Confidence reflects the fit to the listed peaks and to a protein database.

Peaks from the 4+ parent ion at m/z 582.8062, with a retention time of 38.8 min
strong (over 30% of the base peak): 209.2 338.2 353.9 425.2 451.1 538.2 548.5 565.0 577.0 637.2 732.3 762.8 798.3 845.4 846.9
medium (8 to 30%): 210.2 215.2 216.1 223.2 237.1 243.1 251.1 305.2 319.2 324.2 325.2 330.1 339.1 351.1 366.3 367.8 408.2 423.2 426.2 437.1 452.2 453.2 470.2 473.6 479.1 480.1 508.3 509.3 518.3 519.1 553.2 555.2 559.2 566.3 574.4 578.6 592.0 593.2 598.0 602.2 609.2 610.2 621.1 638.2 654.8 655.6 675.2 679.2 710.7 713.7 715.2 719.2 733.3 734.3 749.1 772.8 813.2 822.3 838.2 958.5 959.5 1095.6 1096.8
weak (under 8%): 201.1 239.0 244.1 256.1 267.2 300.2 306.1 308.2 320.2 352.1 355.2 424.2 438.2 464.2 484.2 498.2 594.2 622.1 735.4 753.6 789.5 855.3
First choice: AHELWPASQNVHIIGHISYR
Assignment confidence: confident
Error: +1.4 ppm; Explained intensity: 46%; Bond coverage: 15 of 19; Species: Bacillus subtilis; Measured neutral mass: 2327.196 Da; Order not fixed by the main ion series: A1-H2, E3-L4, S8-Q9, Y19-R20
Annotation:
m/z 209.2: b2+
m/z 319.2: b5++
m/z 338.2: y2+
m/z 367.8: b6++
m/z 408.2: y3-NH3+
m/z 423.2: a4+ or y7++
m/z 425.2: y3+
m/z 426.2: y3+ isotope
m/z 451.1: b4+
m/z 538.2: y4+
m/z 548.5: y9++
m/z 598.0: y10++
m/z 637.2: b5+
m/z 638.2: b5+ isotope
m/z 654.8: y11++
m/z 675.2: y5+
m/z 732.3: y6+
m/z 733.3: y6+ isotope
m/z 762.8: y13++
m/z 798.3: y14++
m/z 845.4: y7+
m/z 846.9: y15++
m/z 958.5: y8+
m/z 959.5: y8+ isotope
m/z 1095.6: y9+

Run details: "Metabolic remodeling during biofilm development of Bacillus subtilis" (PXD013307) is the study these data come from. The analysed material came from Bacillus subtilis subsp. subtilis NCIB 3610 = ATCC 6051 = DSM 10. Sample details: strain: NCIB 3610; material: pellicle biofilm cells; time: 28 h. Digest: trypsin. Peptides were fragmented with HCD. Fragment tolerance: 0.5 m/z.